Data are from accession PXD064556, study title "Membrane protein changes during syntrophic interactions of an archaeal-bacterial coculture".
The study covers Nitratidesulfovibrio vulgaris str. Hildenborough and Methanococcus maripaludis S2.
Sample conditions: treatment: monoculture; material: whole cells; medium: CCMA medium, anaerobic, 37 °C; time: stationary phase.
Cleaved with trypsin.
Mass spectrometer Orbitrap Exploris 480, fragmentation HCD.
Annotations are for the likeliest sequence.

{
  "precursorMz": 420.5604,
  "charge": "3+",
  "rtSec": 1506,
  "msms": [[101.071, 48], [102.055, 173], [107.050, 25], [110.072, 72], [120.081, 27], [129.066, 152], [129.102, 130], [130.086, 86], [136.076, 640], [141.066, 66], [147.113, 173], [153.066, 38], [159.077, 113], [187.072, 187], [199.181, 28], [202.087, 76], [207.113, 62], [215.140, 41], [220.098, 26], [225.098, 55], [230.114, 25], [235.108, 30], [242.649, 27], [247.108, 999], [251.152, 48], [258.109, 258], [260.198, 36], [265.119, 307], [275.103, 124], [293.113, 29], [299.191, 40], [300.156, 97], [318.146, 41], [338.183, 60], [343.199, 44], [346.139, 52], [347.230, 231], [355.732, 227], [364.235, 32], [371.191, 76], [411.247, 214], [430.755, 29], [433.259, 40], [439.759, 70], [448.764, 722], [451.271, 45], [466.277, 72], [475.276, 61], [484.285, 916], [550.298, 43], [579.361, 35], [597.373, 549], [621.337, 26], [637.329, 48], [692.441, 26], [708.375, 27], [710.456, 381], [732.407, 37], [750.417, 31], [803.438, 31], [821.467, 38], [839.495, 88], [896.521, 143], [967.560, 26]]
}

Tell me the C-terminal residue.
Lysine, written K.

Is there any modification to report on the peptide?
No reportable modification.

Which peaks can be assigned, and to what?
484.285 (y4); 448.764 (y8++); 136.076 (imm Y); 597.373 (y5); 710.456 (y6); 265.119 (a2); 258.109 (int AGE); 347.230 (y3); 355.732 (y6++); 411.247 (y7-H2O++); 187.072 (int GE); 102.055 (a1); 147.113 (y1); 129.066 (int AG); 896.521 (y8); 129.102 (y1-H2O); 275.103 (b2-H2O); 159.077 (int GE-CO); 300.156 (int GEI); 839.495 (y7); 130.086 (y1-NH3); 371.191 (int AGEI); 466.277 (y4-H2O); 110.072 (imm H); 439.759 (y8-H2O++); 207.113 (int YA-CO); 475.276 (y9-H2O++); 338.183 (int LHS); 225.098 (int HS); 346.139 (b3-H2O); 251.152 (int LH); 101.071 (int AG-CO); 451.271 (int ILHS); 299.191 (y5++); 260.198 (y2); 579.361 (y5-H2O); 364.235 (int ILH); 235.108 (int YA); 293.113 (b2); 242.649 (y4++); 692.441 (y6-H2O); 967.560 (y9)

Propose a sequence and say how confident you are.
EYAGEILHSLK - 99%

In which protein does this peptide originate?
acetate--CoA ligase (ADP-forming) (acd, Q6M0L7, Methanococcus maripaludis), residues 629 to 639.

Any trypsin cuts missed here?
None present.

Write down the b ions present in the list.
b2.